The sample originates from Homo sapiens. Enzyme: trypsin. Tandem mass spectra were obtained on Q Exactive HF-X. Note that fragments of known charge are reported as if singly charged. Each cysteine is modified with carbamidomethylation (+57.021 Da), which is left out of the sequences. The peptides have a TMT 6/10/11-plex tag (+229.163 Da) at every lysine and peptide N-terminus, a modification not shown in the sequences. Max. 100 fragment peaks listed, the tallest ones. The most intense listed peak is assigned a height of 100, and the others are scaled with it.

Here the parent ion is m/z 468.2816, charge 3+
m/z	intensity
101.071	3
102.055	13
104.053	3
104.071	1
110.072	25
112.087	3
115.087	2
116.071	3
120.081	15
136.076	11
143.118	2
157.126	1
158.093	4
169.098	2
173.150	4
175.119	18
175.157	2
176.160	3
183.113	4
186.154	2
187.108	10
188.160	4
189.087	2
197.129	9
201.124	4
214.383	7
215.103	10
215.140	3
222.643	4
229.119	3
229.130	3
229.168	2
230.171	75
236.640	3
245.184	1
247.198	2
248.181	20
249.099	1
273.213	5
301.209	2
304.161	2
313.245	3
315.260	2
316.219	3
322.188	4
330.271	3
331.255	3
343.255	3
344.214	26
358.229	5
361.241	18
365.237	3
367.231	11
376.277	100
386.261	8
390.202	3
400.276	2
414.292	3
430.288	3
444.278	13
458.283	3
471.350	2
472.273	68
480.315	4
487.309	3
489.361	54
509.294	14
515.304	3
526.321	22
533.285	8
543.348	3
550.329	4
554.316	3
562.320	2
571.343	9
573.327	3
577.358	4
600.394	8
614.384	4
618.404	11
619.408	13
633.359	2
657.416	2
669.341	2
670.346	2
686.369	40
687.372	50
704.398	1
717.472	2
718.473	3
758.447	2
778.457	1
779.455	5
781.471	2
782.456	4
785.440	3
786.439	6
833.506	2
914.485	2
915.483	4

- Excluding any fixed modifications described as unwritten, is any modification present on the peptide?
  The answer is no.

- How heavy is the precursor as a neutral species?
  Neutral mass: 1401.823 Da; formula: (m/z − 1.00728) × 3.

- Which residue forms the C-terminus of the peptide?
  Lysine [K].

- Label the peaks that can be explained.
  376.277 is y1 +K, 489.361 is y2 +I, 245.184 is y2^2, 618.404 is y3 +E, 717.472 is y4 +V, 344.214 is b1 +N, 472.273 is b2 +Q, 571.343 is b3 +V, 686.369 is b4 +D, 785.440 is b5 +V, 914.485 is b6 +E, 471.350 is y2-H2O, 600.394 is y3-H2O, 554.316 is b3-NH3, 669.341 is b4-NH3, 316.219 is a1, 444.278 is a2, 543.348 is a3, 101.071 is imm Q, 102.055 is imm E, 230.171 is intact tag

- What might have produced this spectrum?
  NQVDVEIK
Reliability: secure

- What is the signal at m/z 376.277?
  The ion y1 accounts for m/z 376.277: the last residue (K), charge 1+.